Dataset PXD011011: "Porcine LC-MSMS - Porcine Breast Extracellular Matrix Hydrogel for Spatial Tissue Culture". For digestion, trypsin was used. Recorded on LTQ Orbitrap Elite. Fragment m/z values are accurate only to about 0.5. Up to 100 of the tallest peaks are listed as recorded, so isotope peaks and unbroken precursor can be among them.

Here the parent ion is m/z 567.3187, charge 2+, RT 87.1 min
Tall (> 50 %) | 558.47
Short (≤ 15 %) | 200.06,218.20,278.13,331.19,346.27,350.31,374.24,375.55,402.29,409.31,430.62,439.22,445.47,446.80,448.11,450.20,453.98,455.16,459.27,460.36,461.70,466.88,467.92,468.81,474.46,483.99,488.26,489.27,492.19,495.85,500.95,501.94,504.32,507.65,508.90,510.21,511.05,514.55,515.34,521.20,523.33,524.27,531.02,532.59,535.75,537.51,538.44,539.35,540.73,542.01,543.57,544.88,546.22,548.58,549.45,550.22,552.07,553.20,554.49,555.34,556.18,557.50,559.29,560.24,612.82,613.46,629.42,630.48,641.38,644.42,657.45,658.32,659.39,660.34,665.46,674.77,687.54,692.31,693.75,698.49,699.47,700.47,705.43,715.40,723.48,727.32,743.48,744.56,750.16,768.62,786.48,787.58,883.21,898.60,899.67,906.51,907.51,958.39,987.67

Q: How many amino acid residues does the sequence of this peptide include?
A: Length: 11 residues.

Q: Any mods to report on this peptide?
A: No modifications to list.

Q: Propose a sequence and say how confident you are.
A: QVYNAVGALAK
Assignment confidence: 99%
Not ruled out: none in contention

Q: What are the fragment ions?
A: 459.27 (y5), 629.42 (y7), 743.48 (y8), 906.51 (y9), 453.98 (y9++), 658.32 (b6-NH3), 460.36 (y5 isotope), 630.48 (y7 isotope), 659.39 (b6-NH3 isotope), 744.56 (y8 isotope), 907.51 (y9 isotope)

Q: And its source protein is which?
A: Myosin-4 (MYH4, Q9TV62), residues 422 to 432; number of other genes with the same peptide: 5.

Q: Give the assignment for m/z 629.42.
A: The signal at m/z 629.42 is annotated y7: the last 7 residues (AVGALAK), charge 1+.